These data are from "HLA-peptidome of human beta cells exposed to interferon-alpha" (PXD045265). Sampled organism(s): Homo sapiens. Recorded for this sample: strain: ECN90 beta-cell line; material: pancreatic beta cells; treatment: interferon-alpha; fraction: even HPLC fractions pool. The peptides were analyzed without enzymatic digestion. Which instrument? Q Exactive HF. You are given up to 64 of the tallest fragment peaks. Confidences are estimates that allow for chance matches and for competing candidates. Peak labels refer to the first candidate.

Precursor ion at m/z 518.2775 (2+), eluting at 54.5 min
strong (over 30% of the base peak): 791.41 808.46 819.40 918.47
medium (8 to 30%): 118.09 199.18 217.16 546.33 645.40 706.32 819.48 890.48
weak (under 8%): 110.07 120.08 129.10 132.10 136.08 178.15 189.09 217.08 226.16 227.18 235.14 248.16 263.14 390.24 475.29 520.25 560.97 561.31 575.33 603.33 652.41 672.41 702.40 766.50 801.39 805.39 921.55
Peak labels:
mz,ion
118.09,y(1)
217.16,y(2)
672.41,y(6)
819.48,y(7)
217.08,b(2)
520.25,b(4)
706.32,b(6)
819.40,b(7)
918.47,b(8)
801.39,b(7)-H2O
189.09,a(2)
791.41,a(7)
890.48,a(8)
120.08,Imm-F
Matches:
* SEFREGIVV [99%]
Modified residues: none | Formula: C46H74N12O15 | Calculated monoisotopic mass: 1034.5397 Da | Backbone bonds with an ion: 6 of 8 | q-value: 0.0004 | Protein match: 28S rRNA (uridine-N(3))-methyltransferase (SPOUT1, Q5T280) | Location: 187-195 | Organism: Homo sapiens | Measured neutral mass: 1034.540 Da